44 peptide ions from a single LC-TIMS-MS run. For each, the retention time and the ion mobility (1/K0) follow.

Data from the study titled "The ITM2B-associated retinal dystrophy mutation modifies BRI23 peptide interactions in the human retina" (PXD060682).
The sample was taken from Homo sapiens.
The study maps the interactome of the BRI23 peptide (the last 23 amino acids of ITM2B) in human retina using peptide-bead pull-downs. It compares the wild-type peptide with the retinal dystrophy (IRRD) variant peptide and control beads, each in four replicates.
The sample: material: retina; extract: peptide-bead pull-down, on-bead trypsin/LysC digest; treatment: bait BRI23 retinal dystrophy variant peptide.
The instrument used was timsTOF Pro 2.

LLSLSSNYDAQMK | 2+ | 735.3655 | 26.3 min | 1.038
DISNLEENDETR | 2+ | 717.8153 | 14.5 min | 0.997
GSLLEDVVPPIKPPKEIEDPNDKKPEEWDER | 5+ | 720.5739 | 33.0 min | 0.942
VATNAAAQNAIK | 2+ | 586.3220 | 9.5 min | 0.894
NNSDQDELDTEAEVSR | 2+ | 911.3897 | 14.9 min | 1.088
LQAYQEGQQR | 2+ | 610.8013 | 8.4 min | 0.905
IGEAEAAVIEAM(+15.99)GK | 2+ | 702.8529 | 34.2 min | 1.043
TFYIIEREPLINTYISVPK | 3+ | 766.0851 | 39.1 min | 1.033
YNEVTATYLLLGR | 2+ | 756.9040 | 38.0 min | 1.046
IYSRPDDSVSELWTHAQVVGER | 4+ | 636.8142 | 31.9 min | 0.920
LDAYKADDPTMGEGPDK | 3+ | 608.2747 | 14.2 min | 0.850
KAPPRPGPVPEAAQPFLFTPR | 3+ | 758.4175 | 31.6 min | 0.965
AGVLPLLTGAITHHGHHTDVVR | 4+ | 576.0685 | 30.4 min | 0.924
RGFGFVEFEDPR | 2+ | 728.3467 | 31.5 min | 1.036
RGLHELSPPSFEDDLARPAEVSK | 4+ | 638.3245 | 26.3 min | 0.966
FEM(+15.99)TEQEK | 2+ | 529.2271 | 11.5 min | 0.885
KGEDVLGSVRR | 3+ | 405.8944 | 10.9 min | 0.757
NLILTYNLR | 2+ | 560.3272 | 29.4 min | 0.926
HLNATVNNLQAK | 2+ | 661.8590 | 11.1 min | 0.980
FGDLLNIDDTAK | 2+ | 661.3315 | 32.0 min | 0.962
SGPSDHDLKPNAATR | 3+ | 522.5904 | 7.3 min | 0.830
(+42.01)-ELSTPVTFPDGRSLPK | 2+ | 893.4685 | 26.8 min | 1.115
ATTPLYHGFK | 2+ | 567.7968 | 16.2 min | 0.915
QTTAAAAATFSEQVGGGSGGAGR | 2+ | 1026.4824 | 21.3 min | 1.180
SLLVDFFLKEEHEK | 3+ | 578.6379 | 38.7 min | 0.849
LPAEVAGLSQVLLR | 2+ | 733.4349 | 41.3 min | 1.058
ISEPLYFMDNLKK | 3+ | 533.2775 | 33.8 min | 0.854
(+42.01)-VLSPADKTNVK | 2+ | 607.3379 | 16.3 min | 0.930
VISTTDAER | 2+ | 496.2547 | 7.6 min | 0.840
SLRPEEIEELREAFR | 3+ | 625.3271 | 33.3 min | 0.926
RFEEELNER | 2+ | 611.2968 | 11.4 min | 0.936
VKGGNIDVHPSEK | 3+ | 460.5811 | 7.3 min | 0.777
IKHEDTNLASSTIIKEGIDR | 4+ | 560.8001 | 20.3 min | 0.893
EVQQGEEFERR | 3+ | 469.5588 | 9.3 min | 0.778
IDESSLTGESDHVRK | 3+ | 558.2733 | 12.1 min | 0.840
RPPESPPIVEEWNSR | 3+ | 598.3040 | 26.1 min | 0.906
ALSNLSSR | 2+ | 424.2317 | 9.4 min | 0.795
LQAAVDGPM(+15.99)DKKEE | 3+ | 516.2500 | 11.7 min | 0.811
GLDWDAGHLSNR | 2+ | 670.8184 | 21.5 min | 1.024
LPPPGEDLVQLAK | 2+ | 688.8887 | 32.5 min | 1.028
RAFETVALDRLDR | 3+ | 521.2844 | 21.3 min | 0.842
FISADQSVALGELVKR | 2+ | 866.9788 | 32.4 min | 1.178
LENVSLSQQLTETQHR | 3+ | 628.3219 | 22.1 min | 0.901
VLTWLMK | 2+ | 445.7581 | 33.3 min | 0.766